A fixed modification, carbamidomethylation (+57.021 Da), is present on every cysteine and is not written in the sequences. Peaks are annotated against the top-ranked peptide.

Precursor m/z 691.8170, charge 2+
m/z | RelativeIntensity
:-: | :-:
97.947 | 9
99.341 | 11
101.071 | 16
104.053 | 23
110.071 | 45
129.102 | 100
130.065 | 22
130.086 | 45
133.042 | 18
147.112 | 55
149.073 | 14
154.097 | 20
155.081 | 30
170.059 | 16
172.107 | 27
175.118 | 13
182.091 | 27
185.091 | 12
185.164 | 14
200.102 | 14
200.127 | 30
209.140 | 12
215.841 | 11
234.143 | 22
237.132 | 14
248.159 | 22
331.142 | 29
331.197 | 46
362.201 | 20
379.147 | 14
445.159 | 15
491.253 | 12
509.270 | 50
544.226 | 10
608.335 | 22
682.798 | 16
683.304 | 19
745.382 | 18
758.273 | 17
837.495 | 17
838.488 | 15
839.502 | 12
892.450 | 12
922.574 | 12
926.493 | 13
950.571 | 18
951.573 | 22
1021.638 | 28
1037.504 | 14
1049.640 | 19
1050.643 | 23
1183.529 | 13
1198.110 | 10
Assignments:
129.102  y(1)-H2O
147.112  y(1)
509.270  y(5)
110.071  H immonium
130.086  y(1)-NH3
331.142  b(3)
172.107  a(2)
182.091  b(2)-H2O
104.053  M immonium
248.159  y(2)
608.335  y(6)
362.201  y(4)
683.304  precursor-NH3++
133.042  C(cam) immonium
758.273  b(6)-NH3
101.071  a(1)
200.102  b(2)
237.132  int HV
379.147  b(6)-H2O++
1183.529  y(10)
892.450  y(8)
491.253  y(5)-H2O
209.140  int HV-CO
Peptide: QAMCFHVFGGTK
Confidence in the match: high
Competing matches: none in contention
Calculated monoisotopic mass: 1381.6271 Da
Protein: Large ribosomal subunit protein uL14 (rplN, A0A0K2G9V3)
Location: 18-29

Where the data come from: The sample material stems from Nitrospira moscoviensis. Sample conditions: run type: fraction series; strain: M-1; genome: NZ_CP011801.1; material: cells; medium: NOB mineral salts medium with nitrite; setting: membrane bioreactor, steady state; extract: soluble protein fraction, high pH reversed-phase fractionated; fraction: high pH fraction 6. Peptides were produced with trypsin as the protease. The instrument in this experiment was Q Exactive.